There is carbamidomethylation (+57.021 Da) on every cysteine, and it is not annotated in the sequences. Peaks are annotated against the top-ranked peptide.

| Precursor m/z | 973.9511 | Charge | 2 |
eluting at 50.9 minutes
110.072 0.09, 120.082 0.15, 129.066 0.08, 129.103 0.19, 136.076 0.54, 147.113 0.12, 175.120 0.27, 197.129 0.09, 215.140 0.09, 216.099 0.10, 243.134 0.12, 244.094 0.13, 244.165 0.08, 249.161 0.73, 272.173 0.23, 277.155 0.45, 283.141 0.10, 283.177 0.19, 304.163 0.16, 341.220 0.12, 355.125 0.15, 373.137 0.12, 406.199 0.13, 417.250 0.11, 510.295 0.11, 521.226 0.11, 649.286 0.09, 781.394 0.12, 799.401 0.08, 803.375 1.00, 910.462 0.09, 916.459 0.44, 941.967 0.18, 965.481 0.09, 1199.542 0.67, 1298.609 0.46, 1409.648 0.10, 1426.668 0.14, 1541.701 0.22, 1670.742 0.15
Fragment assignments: immonium Y (136.076), y1 (175.120), LE-CO internal (215.140), DQ-CO internal (216.099), LE internal (243.134), DQ internal (244.094), a2 (249.161), b2 (277.155), y2 (304.163), EDQ-H2O internal (355.125), EDQ internal (373.137), b3 (406.199), y3 (417.250), b4 (521.226), b5 (649.286), y6 (803.375), y7 (916.459), y10 (1199.542), y11 (1298.609), y12-NH3 (1409.648), y12 (1426.668), y13 (1541.701), y14 (1670.742)
Peptide call: YLEDQVN(-nh3)ADLPCEIER
ID confidence: leaning
Runners-up: none
Precursor neutral mass: 1945.888 Da

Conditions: The sample analysed here came from Homo sapiens. Peptides were produced with trypsin as the protease. Acquired on Q Exactive with HCD.